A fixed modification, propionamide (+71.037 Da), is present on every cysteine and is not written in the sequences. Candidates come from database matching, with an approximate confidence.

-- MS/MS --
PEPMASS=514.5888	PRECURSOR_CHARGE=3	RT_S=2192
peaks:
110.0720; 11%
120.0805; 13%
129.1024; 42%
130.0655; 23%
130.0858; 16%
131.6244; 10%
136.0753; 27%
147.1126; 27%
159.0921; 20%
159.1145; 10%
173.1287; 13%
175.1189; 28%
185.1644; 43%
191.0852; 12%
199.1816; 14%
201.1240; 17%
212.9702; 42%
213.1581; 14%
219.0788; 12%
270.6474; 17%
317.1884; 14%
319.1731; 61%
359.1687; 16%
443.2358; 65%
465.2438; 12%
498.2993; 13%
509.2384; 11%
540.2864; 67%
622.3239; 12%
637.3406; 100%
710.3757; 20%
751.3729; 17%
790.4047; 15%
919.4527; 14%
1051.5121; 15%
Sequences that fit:
* VLTM[Oxidation]SGWNPPPGNR (90%)
Molecular formula: C67H104N20O20S
Error: -0.7 ppm
Explained intensity: 50%
Protein's organism: Bos taurus
Order not shown by the fragments: V1-L2, T3-W7, P11-N13
Ion assignments: 159.0921 -> immonium W, 175.1189 -> y1, 185.1644 -> a2, 213.1581 -> b2, 270.6474 -> y5^2+, 319.1731 -> y6^2+, 443.2358 -> y4, 540.2864 -> y5, 637.3406 -> y6, 751.3729 -> y7

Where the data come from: Material from Bos taurus was analysed. Proteins were proteolysed with trypsin. Recorded on Q Exactive HF.